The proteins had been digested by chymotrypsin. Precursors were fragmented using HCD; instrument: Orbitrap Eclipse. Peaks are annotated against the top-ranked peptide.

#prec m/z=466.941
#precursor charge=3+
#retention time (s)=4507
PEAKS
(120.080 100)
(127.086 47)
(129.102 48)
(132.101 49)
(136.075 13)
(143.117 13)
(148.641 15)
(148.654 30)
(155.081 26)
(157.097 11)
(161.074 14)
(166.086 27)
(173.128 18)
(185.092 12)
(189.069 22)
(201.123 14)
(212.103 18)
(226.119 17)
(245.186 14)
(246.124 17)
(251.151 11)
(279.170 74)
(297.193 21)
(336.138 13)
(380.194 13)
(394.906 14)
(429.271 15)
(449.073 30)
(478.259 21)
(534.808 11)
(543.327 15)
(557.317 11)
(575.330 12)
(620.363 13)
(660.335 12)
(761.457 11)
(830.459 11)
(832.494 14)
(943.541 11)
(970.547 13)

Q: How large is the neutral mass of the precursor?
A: M = (m/z − 1.00728) × 3 = 1397.801 Da.

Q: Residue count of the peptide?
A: 14 amino acid residues.

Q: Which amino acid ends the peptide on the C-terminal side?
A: Leucine or isoleucine, L/I.

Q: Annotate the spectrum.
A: 120.080 = imm(F), 132.101 = y1, 127.086 = a2, 155.081 = b2, 212.103 = b3, 429.271 = y4, 245.186 = y2, 832.494 = y8, 970.547 = b10, 761.457 = y7

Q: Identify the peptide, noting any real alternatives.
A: GPGLNKAGKFPSLL [99%]